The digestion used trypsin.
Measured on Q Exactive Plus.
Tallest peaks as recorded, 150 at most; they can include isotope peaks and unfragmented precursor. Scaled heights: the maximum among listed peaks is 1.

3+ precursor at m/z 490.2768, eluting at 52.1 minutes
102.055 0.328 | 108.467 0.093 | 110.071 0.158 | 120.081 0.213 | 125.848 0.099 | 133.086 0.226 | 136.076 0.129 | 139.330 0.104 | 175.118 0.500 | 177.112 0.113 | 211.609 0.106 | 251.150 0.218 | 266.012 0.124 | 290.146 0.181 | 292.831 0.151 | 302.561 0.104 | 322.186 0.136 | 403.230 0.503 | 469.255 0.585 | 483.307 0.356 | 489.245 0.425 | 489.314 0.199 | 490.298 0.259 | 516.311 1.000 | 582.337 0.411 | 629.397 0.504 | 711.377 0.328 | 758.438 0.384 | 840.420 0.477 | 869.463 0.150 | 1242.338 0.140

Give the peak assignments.
mz,ion
175.118,y1 +R
290.146,y2 +D
403.230,y3 +L
516.311,y4 +L
629.397,y5 +I
758.438,y6 +E
251.150,b2 +HL
322.186,b3 +A
469.255,b4 +F
582.337,b5 +I
711.377,b6 +E
840.420,b7 +E
869.463,y7-H2O
102.055,imm. E
110.071,imm. H
120.081,imm. F

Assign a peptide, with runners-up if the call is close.
HLAFIEEILLDR - secure

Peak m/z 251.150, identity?
The ion b2 gives the peak at m/z 251.150; it corresponds to the first 2 residues (HL), charge 1+.

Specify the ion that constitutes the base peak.
At m/z 516.311: y4, corresponding to the last 4 residues (LLDR), charge 1+.

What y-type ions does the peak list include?
y1, y2, y3, y4, y5 and y6.

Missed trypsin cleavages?
None present.